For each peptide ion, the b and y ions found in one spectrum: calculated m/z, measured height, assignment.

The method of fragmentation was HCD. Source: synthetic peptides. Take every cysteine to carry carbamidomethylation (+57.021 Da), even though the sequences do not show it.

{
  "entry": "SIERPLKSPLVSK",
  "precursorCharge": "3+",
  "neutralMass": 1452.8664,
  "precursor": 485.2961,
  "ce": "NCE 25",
  "ms2": [[147.113,58,"y1"],[201.123,139,"b2"],[234.145,66,"y2"],[272.179,114,"y5²⁺"],[292.164,11,"b5²⁺"],[315.695,98,"y6²⁺"],[330.166,8,"b3"],[333.213,22,"y3"],[348.706,7,"b6²⁺"],[379.742,20,"y7²⁺"],[412.753,34,"b7²⁺"],[446.297,26,"y4"],[456.269,157,"b8²⁺"],[486.267,34,"b4"],[504.795,7,"b9²⁺"],[543.350,179,"y5"],[561.338,22,"b10²⁺"],[562.861,82,"y10²⁺"],[610.872,57,"b11²⁺"],[627.382,999,"y11²⁺"],[630.382,185,"y6"],[654.388,40,"b12²⁺"],[683.924,47,"y12²⁺"],[696.404,91,"b6"],[758.477,28,"y7"],[824.499,105,"b7"],[911.531,33,"b8"],[968.614,7,"y9"]]
}

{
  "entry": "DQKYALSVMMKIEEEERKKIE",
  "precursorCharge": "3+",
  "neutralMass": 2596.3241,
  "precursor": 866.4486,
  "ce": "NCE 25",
  "ms2": [[148.060,132,"y1"],[244.093,342,"b2"],[261.145,165,"y2"],[372.188,152,"b3"],[535.251,220,"b4"],[939.987,345,"y15²⁺"],[996.529,239,"y16²⁺"],[1032.047,742,"y17²⁺"],[1113.579,999,"y18²⁺"],[1177.627,145,"y19²⁺"],[1189.606,109,"y9"]]
}

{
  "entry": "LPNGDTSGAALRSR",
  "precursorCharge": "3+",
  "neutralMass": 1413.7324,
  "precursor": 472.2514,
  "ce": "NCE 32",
  "ms2": [[175.119,31,"y1"],[211.144,53,"b2"],[262.151,12,"y2"],[325.187,7,"b3"],[365.720,29,"y7²⁺"],[409.236,53,"y8²⁺"],[459.759,266,"y9²⁺"],[517.273,76,"y10²⁺"],[545.784,461,"y11²⁺"],[602.805,999,"y12²⁺"],[651.331,431,"y13²⁺"]]
}

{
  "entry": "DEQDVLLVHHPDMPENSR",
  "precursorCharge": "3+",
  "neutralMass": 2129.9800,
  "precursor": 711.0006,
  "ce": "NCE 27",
  "ms2": [[175.119,52,"y1"],[245.077,338,"b2"],[262.151,46,"y2"],[373.135,177,"b3"],[473.208,177,"y8²⁺"],[488.162,300,"b4"],[541.738,128,"y9²⁺"],[587.231,187,"b5"],[602.289,101,"y5"],[610.267,351,"y10²⁺"],[659.802,309,"y11²⁺"],[716.344,480,"y12²⁺"],[733.330,169,"y6"],[772.886,999,"y13²⁺"],[822.420,396,"y14²⁺"],[879.933,840,"y15²⁺"],[943.963,420,"y16²⁺"],[945.409,538,"y8"],[1082.468,128,"y9"]]
}

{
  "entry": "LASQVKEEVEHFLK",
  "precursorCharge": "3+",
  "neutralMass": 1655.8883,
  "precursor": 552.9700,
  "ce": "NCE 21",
  "ms2": [[147.113,51,"y1"],[185.128,231,"b2"],[260.197,16,"y2"],[272.160,25,"b3"],[272.666,10,"y4²⁺"],[337.187,10,"y5²⁺"],[386.721,20,"y6²⁺"],[400.219,11,"b4"],[407.265,15,"y3"],[443.237,22,"b8²⁺"],[451.243,20,"y7²⁺"],[499.287,24,"b5"],[515.764,18,"y8²⁺"],[557.293,11,"b10²⁺"],[579.811,47,"y9²⁺"],[625.822,30,"b11²⁺"],[629.346,64,"y10²⁺"],[673.367,52,"y5"],[693.375,59,"y11²⁺"],[699.357,32,"b12²⁺"],[736.891,999,"y12²⁺"],[755.899,53,"b13²⁺"],[772.409,392,"y13²⁺"],[885.468,19,"b8"],[901.478,13,"y7"]]
}

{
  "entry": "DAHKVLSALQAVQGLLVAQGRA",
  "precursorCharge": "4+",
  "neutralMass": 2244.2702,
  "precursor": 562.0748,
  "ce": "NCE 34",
  "ms2": [[187.071,14,"b2"],[216.122,19,"y4²⁺"],[246.156,9,"y2"],[251.640,56,"y5²⁺"],[301.174,75,"y6²⁺"],[303.178,180,"y3"],[324.130,40,"b3"],[332.692,7,"b6²⁺"],[355.201,7,"b10³⁺"],[357.716,35,"y7²⁺"],[378.880,11,"b11³⁺"],[411.727,23,"b8²⁺"],[411.903,30,"b12³⁺"],[431.236,400,"y4"],[452.225,22,"b4"],[454.589,31,"b13³⁺"],[468.269,48,"b9²⁺"],[473.597,169,"b14³⁺"],[502.273,999,"y5"],[506.799,6,"y10²⁺"],[532.298,173,"b10²⁺"],[551.294,37,"b5"],[567.817,508,"b11²⁺"],[601.342,716,"y6"],[617.351,215,"b12²⁺"],[648.374,3,"b19³⁺"],[664.378,48,"b6"],[667.381,16,"b20³⁺"],[681.380,100,"b13²⁺"],[709.891,476,"b14²⁺"],[714.426,312,"y7"],[751.410,18,"b7"],[766.433,127,"b15²⁺"],[822.447,28,"b8"],[822.975,34,"b16²⁺"],[827.510,17,"y8"],[884.531,74,"y9"],[935.531,30,"b9"],[1012.590,22,"y10"],[1063.589,16,"b10"],[1134.627,19,"b11"],[1233.695,17,"b12"]]
}